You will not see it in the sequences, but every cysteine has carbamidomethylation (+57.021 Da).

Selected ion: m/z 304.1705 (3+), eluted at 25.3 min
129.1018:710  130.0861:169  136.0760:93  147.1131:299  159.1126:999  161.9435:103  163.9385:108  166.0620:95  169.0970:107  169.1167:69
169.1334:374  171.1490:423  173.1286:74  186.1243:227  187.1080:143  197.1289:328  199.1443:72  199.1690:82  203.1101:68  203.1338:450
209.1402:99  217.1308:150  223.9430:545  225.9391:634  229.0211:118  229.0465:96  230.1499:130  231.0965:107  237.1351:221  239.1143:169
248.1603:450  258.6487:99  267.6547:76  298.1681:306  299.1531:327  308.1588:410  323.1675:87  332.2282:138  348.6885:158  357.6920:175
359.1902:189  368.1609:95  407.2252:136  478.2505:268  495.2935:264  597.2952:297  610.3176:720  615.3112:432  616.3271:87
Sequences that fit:
- PVVHTETK, probability 0.99
Modifications: none
Formula: C40H67N11O13
Monoisotopic mass: 909.4920 Da
Mass error: -2.5 ppm
Backbone bonds with an ion: 7 of 7
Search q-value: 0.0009
Order not fixed by the main ion series: none
Ions assigned: [(129.1018, "y1-18"), (130.0861, "y1-17"), (147.1131, "y1"), (169.1334, "a2"), (171.1490, "int. VV-28"), (197.1289, "b2"), (199.1443, "int. VV"), (209.1402, "int. VH-28"), (217.1308, "b4^2"), (230.1499, "y2-18"), (231.0965, "int. TE"), (237.1351, "int. VH"), (239.1143, "int. HT"), (248.1603, "y2"), (258.6487, "b5-18^2"), (267.6547, "b5^2"), (298.1681, "p-18^3"), (299.1531, "y5-18^2"), (308.1588, "y5^2"), (323.1675, "b6-18^2"), (348.6885, "y6-18^2"), (357.6920, "y6^2"), (359.1902, "y3-18"), (407.2252, "y7^2"), (478.2505, "y4"), (597.2952, "y5-18"), (615.3112, "y5")]

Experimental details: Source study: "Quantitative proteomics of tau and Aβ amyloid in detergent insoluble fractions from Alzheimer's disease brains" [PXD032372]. Species sampled: Homo sapiens. Conditions of this sample: material: frontal cortex; clinical group: Alzheimer's disease. Digest: trypsin. Acquisition: HCD on Orbitrap Eclipse.